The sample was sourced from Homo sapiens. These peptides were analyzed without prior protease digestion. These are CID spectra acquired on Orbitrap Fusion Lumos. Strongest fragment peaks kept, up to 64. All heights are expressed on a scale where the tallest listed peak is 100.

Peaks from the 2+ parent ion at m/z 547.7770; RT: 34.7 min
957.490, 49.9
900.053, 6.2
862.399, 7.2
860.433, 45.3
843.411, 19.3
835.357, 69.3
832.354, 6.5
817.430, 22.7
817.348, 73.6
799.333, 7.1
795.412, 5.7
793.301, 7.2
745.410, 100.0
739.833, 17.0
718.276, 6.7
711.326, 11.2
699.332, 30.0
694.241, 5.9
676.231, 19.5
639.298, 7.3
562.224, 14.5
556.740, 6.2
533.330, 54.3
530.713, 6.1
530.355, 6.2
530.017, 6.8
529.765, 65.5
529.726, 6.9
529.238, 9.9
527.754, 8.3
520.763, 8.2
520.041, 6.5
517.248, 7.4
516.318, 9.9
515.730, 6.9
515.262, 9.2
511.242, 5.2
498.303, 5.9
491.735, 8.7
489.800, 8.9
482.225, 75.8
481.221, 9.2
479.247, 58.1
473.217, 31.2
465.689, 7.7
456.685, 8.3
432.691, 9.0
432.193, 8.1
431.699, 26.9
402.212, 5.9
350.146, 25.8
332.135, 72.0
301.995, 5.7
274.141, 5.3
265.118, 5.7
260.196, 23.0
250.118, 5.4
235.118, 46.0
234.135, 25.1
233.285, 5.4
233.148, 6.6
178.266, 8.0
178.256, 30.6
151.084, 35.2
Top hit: HPDPDSSVKI (very high)
Formula: C47H75N13O17 | Precursor error: -0.9 ppm | Bonds covered: 6 of 9 | Protein match: Lipopolysaccharide-responsive and beige-like anchor protein (LRBA, P50851) | Species: Homo sapiens
What each peak is: 235.118 = b2, 260.196 = y2, 274.141 = int(SSV), 332.135 = b3-H2O, 350.146 = b3, 479.247 = y9²⁺, 482.225 = b9²⁺, 533.330 = y5, 562.224 = b5, 718.276 = b7-H2O, 745.410 = y7, 817.348 = b8-H2O, 835.357 = b8, 843.411 = y8-NH3, 860.433 = y8, 957.490 = y9